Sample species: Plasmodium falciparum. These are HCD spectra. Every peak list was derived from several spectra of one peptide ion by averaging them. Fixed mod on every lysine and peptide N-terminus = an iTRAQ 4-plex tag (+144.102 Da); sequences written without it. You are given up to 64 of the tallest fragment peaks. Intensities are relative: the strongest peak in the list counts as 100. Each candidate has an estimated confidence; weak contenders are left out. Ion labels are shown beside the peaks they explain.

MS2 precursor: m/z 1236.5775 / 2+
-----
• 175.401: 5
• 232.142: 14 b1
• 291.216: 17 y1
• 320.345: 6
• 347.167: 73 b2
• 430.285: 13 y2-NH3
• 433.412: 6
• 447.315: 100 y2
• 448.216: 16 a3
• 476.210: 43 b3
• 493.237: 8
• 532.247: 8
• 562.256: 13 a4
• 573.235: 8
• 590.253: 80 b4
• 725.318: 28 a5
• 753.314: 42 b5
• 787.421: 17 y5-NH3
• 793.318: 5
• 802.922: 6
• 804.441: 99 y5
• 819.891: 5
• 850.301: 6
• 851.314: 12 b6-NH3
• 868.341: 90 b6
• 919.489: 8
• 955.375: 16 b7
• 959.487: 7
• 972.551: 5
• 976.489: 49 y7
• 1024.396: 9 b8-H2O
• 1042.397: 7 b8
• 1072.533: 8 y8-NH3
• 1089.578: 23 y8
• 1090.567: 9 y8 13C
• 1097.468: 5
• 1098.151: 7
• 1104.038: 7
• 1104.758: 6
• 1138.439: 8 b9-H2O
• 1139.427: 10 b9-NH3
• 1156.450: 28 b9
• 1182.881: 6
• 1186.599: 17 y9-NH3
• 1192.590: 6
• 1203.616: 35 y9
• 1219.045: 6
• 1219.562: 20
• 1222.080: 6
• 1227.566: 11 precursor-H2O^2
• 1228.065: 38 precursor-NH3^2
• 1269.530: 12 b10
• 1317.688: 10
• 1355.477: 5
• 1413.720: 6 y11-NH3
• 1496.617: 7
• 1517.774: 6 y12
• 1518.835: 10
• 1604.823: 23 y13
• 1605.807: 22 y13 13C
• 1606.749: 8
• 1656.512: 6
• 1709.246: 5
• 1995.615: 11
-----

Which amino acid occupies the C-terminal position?
Lysine, i.e. K.

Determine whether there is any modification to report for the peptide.
No, none to report.

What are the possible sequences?
SDENYDSSNLNLGDNQDRK (confidence 0.99)